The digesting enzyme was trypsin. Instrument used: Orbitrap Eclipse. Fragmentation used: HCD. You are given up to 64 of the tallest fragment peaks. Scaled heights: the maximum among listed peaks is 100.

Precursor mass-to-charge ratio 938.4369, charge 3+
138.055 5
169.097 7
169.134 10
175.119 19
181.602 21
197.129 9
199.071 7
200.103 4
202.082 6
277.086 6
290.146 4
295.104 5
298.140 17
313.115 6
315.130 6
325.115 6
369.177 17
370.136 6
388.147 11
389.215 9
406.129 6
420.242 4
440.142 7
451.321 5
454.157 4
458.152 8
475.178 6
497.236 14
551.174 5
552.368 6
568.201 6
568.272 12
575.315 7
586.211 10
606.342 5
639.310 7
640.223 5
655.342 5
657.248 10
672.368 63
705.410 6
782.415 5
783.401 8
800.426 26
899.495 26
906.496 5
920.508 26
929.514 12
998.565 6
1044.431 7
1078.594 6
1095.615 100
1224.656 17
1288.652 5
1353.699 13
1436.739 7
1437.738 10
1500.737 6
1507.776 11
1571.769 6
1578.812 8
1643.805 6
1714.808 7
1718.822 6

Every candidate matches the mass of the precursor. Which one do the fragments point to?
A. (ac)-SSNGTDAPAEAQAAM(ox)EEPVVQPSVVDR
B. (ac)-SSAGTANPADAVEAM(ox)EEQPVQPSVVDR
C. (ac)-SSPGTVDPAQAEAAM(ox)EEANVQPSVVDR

Select A ((ac)-SSNGTDAPAEAQAAM(ox)EEPVVQPSVVDR). Match counts for b and y ions: 14 for A, 7 for B and 7 for C.

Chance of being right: 99%
Assigned peaks:
y1	175.119
y2	290.146
y3	389.215
y5	575.315
y6	672.368
y7	800.426
y8	899.495
y9	998.565
y10	1095.615
y11	1224.656
y12	1353.699
y13	1500.737
y14	1571.769
b4	388.147
y6-NH3	655.342
y7-H2O	782.415
y7-NH3	783.401
y10-NH3	1078.594
y13-CH4SO	1436.739
y14-CH4SO	1507.776
y15-CH4SO	1578.812
b2-H2O	199.071
b3-H2O	313.115
b4-H2O	370.136
b6-H2O	586.211
b7-H2O	657.248
int AP	169.097
int PV-CO	169.134
int PV	197.129
int AQ	200.103
int SN	202.082
int M(ox)E	277.086
int PAE	298.140
int APAE	369.177
int M(ox)EE	406.129
int PAEAQ	497.236
int PAEAQA	568.272
y13-CH4SO M+1	1437.738